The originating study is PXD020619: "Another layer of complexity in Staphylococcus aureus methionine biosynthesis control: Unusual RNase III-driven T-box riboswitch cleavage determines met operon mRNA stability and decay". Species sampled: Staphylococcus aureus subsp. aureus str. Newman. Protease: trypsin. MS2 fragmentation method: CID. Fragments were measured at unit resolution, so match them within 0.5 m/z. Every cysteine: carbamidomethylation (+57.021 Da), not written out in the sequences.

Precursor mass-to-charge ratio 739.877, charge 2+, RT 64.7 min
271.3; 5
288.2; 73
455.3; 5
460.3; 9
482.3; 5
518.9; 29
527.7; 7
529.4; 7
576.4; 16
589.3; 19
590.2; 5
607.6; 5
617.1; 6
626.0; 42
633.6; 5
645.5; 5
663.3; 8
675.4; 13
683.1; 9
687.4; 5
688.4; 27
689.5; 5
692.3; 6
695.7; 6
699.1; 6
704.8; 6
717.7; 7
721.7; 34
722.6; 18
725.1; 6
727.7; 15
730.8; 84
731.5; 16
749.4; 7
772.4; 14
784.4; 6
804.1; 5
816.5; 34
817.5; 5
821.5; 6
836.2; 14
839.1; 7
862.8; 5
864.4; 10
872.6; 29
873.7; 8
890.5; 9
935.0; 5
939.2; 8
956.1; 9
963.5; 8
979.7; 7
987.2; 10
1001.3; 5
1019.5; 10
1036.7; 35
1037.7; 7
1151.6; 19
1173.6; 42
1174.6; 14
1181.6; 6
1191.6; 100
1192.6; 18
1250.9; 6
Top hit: EVVDGYKVEGDLR
Confidence: very high
Modified residues: none
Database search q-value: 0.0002
Protein match: Small ribosomal subunit protein uS13 (rpsM, A6QJ68)
Protein positions: 58-70
Organism: Staphylococcus aureus
Order not shown by the fragments: G10-D11, L12-R13
Peak assignments: 271.3 -> y2-NH3 | 288.2 -> y2 | 460.3 -> y4 | 482.3 -> b5-H2O | 518.9 -> y9++ | 576.4 -> y10++ | 589.3 -> y5 | 590.2 -> y5 isotope | 626.0 -> y11++ | 645.5 -> b6-H2O | 663.3 -> b6 | 675.4 -> y12++ | 688.4 -> y6 | 689.5 -> y6 isotope | 730.8 -> parent-H2O++ | 816.5 -> y7 | 817.5 -> y7 isotope | 890.5 -> b8 | 979.7 -> y8 | 1019.5 -> b9 | 1036.7 -> y9 | 1037.7 -> y9 isotope | 1151.6 -> y10 | 1173.6 -> b11-H2O | 1191.6 -> b11 | 1192.6 -> b11 isotope